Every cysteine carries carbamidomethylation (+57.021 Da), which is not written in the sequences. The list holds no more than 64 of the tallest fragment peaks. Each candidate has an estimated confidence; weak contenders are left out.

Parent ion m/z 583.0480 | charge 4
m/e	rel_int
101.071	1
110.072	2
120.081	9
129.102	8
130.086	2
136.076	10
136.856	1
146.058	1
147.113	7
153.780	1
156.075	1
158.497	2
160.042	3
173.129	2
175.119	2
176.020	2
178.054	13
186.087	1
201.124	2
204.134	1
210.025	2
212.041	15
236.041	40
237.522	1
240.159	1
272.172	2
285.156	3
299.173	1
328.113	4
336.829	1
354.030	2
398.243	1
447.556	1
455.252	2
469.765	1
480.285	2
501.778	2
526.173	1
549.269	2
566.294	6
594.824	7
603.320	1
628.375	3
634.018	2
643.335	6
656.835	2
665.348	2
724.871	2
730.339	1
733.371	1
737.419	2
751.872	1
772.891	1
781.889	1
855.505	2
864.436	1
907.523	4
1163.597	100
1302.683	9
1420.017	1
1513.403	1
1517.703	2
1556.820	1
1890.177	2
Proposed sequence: KLMTEFNYNSVM(ox)QVPRVEK
Estimated probability: 90%
Molecular formula: C102H165N27O31S2; Precursor mass error: +1.0 ppm; Intensity explained: 23%; Bonds covered: 8 of 18; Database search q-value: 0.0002; Residues the ladder does not order: K1-E5, F6-N7, S10-V11, Q13-V14, P15-E18
Peak labels: 147.11 = y1, 628.38 = y5, 855.51 = y7, 501.78 = y8++, 594.82 = y10++, 1302.68 = y11, 733.37 = y12++, 603.32 = b5, 864.44 = b7, 129.10 = y1-H2O, 130.09 = y1-NH3, 643.34 = y11-NH3++, 724.87 = y12-NH3++, 781.89 = y13-NH3++, 101.07 = imm. Q, 120.08 = imm. F, 136.08 = imm. Y

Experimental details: Species sampled: Escherichia coli. Sample conditions: strain: chi1488 (minicell-producing); material: minicells (cell poles); extract: anti-GFP pull-down of MS2-GFP-bound RNA, on-bead tryptic digest. Protease for the digest: trypsin. MS instrument: Q Exactive Plus. Where isotope peaks gave a fragment's charge, it was converted to its singly charged m/z.